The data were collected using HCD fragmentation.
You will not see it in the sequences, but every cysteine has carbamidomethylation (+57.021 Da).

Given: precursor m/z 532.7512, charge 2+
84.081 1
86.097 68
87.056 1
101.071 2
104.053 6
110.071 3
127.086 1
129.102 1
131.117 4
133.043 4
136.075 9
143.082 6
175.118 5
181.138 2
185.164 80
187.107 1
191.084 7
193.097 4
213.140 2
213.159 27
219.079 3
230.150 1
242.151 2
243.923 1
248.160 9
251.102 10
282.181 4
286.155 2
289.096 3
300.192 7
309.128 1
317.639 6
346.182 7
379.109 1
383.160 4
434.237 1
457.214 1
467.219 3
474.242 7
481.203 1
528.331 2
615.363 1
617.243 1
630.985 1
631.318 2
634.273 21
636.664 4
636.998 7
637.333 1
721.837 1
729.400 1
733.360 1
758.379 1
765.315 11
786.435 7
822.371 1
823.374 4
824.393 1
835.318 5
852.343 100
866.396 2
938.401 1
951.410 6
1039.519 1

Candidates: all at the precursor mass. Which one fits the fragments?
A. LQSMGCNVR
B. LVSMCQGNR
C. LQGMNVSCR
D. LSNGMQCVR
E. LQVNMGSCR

Best fit: B
Count the b and y ions that match: 3 for A, 11 for B, 3 for C, 2 for D and 3 for E.

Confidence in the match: 0.99
Peak labels:
175.118,y1
346.182,y3
474.242,y4
634.273,y5
317.639,y5++
765.315,y6
383.160,y6++
852.343,y7
951.410,y8
213.159,b2
300.192,b3
457.214,y4-NH3
617.243,y5-NH3
309.128,y5-NH3++
835.318,y7-NH3
282.181,b3-H2O
185.164,a2
187.107,int. VS
191.084,int. SM-CO
219.079,int. SM
289.096,int. CQ
379.109,int. SMC
86.097,immonium L/I
87.056,immonium N
101.071,immonium Q
104.053,immonium M
133.043,immonium C(cam)